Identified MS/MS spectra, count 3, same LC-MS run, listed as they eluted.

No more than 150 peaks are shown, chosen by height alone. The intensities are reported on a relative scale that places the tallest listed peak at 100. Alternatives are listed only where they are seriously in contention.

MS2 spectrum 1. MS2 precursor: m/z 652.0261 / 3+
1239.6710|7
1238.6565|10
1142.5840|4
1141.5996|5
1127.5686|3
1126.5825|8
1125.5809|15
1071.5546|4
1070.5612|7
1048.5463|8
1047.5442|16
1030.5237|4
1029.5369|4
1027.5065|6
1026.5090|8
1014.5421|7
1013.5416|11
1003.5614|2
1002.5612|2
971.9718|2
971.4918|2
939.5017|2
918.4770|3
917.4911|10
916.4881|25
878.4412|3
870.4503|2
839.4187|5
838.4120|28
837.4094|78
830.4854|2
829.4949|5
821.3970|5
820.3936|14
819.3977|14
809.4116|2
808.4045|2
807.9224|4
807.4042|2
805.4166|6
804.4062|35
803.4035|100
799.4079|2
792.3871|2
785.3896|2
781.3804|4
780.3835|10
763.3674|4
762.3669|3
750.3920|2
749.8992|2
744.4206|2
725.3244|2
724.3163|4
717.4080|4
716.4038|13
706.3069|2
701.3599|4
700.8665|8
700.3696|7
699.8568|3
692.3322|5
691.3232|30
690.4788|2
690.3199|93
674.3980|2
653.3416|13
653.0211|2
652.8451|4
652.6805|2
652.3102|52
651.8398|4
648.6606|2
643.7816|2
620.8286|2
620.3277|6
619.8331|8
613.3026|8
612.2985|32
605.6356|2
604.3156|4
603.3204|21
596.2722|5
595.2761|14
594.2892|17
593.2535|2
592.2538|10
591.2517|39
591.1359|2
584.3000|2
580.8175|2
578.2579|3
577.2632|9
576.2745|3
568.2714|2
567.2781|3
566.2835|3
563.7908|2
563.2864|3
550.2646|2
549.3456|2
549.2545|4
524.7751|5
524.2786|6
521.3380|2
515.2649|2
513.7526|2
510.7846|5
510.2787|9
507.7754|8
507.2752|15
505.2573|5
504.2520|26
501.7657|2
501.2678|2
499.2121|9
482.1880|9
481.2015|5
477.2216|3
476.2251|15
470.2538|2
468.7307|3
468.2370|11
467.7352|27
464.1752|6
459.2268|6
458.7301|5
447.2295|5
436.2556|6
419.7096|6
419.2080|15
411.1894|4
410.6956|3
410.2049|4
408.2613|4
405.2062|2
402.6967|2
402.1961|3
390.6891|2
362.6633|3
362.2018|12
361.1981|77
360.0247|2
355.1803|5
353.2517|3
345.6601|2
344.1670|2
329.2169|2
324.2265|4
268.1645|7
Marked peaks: y4 at 447.2295, y5 at 504.2520, y6 at 603.3204, y7 at 716.4038, y8 at 829.4949, y13^2 at 700.8665, b3 at 329.2169, b9 at 1026.5090, b9^2 at 513.7526, b10 at 1125.5809, b10^2 at 563.2864, b11 at 1238.6565, b11^2 at 619.8331, b4-18 at 408.2613, y5 13C at 505.2573, b10^2 13C at 563.7908, y7 13C at 717.4080, b9 13C at 1027.5065, b10 13C at 1126.5825
Peptide call: KVTPQDIDEVILVGGQSR [90%]
PTMs: none
Precursor error: +1.7 ppm

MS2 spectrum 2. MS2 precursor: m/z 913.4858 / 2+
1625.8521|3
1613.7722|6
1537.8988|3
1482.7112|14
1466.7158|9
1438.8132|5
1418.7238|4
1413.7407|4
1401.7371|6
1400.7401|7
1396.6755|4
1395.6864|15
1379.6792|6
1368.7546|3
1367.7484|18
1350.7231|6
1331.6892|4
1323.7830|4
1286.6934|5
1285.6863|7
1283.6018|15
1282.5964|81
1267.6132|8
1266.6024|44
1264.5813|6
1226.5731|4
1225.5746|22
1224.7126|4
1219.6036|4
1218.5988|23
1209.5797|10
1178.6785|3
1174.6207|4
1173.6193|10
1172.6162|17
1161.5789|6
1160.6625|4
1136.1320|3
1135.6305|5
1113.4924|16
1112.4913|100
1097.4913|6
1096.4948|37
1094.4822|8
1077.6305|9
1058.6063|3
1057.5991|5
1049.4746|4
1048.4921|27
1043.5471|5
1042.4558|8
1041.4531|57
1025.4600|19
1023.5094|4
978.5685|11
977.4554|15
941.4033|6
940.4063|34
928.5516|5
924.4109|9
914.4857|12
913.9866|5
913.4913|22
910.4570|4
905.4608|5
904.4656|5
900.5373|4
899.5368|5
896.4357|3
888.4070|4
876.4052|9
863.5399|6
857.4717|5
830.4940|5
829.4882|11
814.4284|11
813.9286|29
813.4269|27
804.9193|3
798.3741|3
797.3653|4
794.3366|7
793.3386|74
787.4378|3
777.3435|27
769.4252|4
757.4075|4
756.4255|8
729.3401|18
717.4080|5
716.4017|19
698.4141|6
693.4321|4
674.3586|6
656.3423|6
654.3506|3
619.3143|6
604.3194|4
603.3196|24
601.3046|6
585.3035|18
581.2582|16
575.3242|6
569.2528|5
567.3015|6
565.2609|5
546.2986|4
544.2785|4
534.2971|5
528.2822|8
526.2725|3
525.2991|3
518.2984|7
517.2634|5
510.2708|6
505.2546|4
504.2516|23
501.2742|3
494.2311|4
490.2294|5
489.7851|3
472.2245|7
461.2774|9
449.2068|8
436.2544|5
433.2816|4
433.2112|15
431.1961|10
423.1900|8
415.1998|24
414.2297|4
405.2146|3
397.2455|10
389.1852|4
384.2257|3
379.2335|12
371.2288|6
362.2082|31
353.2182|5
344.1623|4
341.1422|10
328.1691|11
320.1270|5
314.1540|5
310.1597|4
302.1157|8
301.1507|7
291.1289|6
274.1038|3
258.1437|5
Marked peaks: y5 at 504.2516, y6 at 603.3196, y7 at 716.4017, y8 at 829.4882, y9 at 928.5516, y10 at 1057.5991, y11 at 1172.6162, y13 at 1400.7401, y15 at 1625.8521, y15^2 at 813.4269, b6 at 654.3506, y6-18 at 585.3035, y15-17^2 at 804.9193, y5 13C at 505.2546, y6 13C at 604.3194, y7 13C at 717.4080, y15^2 13C at 813.9286, y15^2 13C2 at 814.4284, y8 13C at 830.4940, y10 13C at 1058.6063, y11 13C at 1173.6193, y11 13C2 at 1174.6207, y13 13C at 1401.7371
Peptide call: VTPQDIDEVILVGGQSR [90%]
PTMs: none
Precursor error: -0.6 ppm
Likely interfering peptide: ITMSLGIATFPDSAM[Oxidation]EK, charge 2, m/z 914.45; its peaks: y3 at 423.1900, b4 at 433.2112, b5 at 546.2986, y5 at 581.2582, b8 at 787.4378, y7 at 793.3386, y8 at 940.4063, y9 at 1041.4531, y10 at 1112.4913, y11 at 1225.5746, y12 at 1282.5964, y13 at 1395.6864, y14 at 1482.7112

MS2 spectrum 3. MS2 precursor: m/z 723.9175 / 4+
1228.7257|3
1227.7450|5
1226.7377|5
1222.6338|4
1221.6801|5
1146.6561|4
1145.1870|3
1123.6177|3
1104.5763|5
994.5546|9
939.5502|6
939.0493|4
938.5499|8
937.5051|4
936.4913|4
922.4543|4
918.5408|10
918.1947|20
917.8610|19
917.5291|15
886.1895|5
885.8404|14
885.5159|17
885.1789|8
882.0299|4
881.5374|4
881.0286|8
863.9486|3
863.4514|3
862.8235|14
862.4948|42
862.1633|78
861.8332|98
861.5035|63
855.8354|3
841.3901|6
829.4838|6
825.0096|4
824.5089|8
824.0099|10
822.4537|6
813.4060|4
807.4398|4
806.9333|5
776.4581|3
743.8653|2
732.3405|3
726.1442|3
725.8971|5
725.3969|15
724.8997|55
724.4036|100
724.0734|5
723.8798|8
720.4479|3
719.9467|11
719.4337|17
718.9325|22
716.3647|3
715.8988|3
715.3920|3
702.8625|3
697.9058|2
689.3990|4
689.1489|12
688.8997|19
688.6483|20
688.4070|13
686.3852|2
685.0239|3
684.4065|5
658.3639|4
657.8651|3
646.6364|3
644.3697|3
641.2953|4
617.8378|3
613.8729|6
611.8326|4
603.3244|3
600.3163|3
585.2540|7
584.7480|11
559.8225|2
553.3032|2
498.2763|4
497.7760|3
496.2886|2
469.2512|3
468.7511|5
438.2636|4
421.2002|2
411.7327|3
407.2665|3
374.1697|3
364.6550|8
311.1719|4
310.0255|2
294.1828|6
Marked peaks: y2 at 294.1828, y3 at 407.2665, y10 at 1226.7377, y10^2 at 613.8729, y12^2 at 718.9325, y14^2 at 824.0099, y16^2 at 881.0286, y17^2 at 938.5499, y24^3 at 861.5035, y25^3 at 885.1789, y26^3 at 917.5291, y26^4 at 688.4070, b4 at 311.1719, b25^3 at 829.4838, b8-17 at 715.3920, b20-18^2 at 937.5051, y12^2 13C at 719.4337, y14^2 13C at 824.5089, y14^2 13C2 at 825.0096, y24^3 13C at 861.8332, y24^3 13C2 at 862.1633, y24^3 13C3 at 862.4948, y16^2 13C at 881.5374, y25^3 13C at 885.5159, y26^3 13C at 917.8610, y26^3 13C2 at 918.1947, y17^2 13C at 939.0493, y17^2 13C2 at 939.5502, y10 13C at 1227.7450
Peptide call: AAPAPARPSVVDGGPLPIPQRPVLELFK [90%]
PTMs: none
Precursor error: +0.8 ppm

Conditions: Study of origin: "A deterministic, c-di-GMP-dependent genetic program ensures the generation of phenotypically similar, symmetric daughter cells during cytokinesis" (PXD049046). Sample: Myxococcus xanthus. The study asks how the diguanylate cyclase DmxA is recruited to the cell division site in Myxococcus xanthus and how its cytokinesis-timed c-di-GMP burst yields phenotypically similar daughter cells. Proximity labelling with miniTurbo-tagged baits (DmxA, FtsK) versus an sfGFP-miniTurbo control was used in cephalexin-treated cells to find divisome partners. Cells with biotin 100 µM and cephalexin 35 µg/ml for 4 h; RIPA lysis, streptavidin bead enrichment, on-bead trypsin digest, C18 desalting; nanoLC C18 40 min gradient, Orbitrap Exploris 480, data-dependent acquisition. Recorded for this sample: material: cells; treatment: biotin 100 µM and cephalexin 35 µg/ml; time: 4 h; medium: 1% CTT liquid medium; extract: streptavidin enrichment of biotinylated proteins, on-bead tryptic digest. enzyme=trypsin. Instrument = Orbitrap Exploris 480; fragmentation = HCD.